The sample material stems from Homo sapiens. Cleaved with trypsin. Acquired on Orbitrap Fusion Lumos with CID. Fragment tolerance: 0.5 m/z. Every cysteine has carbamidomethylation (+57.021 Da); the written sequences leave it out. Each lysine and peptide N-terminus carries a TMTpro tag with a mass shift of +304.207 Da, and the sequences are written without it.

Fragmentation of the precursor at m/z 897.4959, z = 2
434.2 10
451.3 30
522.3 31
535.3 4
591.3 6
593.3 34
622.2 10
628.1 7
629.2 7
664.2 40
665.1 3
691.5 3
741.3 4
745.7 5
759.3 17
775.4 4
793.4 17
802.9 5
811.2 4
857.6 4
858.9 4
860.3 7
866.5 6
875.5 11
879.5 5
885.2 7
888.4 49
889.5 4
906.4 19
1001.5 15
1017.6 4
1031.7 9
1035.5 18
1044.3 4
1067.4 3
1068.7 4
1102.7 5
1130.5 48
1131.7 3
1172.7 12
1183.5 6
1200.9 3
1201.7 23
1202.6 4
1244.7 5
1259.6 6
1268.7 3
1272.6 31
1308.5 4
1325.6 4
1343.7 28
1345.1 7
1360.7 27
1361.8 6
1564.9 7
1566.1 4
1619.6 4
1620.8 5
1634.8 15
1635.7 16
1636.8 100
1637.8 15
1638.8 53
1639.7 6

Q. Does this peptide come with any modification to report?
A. No, none.

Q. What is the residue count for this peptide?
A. Length: 11 residues.

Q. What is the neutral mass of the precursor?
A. 1792.977 Da, found by subtracting 1.00728 from the m/z and multiplying the difference by 2.

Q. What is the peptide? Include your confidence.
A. ETSHELEAAAK
How sure: very high, 99%

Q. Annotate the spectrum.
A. 1130.5 -> b7 | 664.2 -> y4 | 593.3 -> y3 | 522.3 -> y2 | 1272.6 -> b9 | 451.3 -> y1 | 1343.7 -> b10 | 1360.7 -> y10 | 1201.7 -> b8 | 906.4 -> y6 | 1035.5 -> y7 | 793.4 -> y5 | 759.3 -> b4 | 1001.5 -> b6 | 1172.7 -> y8 | 434.2 -> b1 | 622.2 -> b3 | 1361.8 -> y10 M+1 | 1183.5 -> b8-H2O | 1259.6 -> y9 | 1244.7 -> a9 | 775.4 -> y5-H2O | 1202.6 -> b8 M+1 | 1017.6 -> y7-H2O | 741.3 -> b4-H2O | 1325.6 -> b10-H2O | 535.3 -> b2 | 665.1 -> y4 M+1 | 1131.7 -> b7 M+1